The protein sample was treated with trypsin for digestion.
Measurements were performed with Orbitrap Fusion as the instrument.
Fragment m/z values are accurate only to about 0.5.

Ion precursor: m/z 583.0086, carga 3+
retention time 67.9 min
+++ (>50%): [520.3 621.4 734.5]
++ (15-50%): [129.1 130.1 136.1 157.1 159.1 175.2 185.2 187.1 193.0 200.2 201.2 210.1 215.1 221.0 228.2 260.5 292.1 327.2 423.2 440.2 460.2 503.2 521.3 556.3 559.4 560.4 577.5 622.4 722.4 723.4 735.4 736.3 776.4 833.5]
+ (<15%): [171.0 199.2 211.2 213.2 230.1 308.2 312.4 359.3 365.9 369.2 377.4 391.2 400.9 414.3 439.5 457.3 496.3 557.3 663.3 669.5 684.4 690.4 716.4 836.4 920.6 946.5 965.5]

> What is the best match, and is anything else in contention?
TKNLVLGTSVLTPTFR, 0.99

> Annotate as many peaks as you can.
175.2 is y1 | 423.2 is y3 | 520.3 is y4 | 621.4 is y5 | 734.5 is y6 | 833.5 is y7 | 920.6 is y8 | 230.1 is b2 | 457.3 is b4 | 556.3 is b5 | 669.5 is b6 | 414.3 is b8++ | 157.1 is y1-H2O | 213.2 is b2-NH3 | 327.2 is b3-NH3 | 521.3 is y4 isotope | 622.4 is y5 isotope | 735.4 is y6 isotope

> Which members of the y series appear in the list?
y1, y3, y4, y5, y6, y7 and y8.

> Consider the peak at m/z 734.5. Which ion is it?
m/z 734.5 is labelled y6, which refers to the last 6 residues (LTPTFR), charge 1+.

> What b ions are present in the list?
b2, b4, b5, b6 and b8.

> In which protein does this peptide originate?
F420-dependent glucose-6-phosphate dehydrogenase (fgd, A0QQJ4), residues 65 to 80.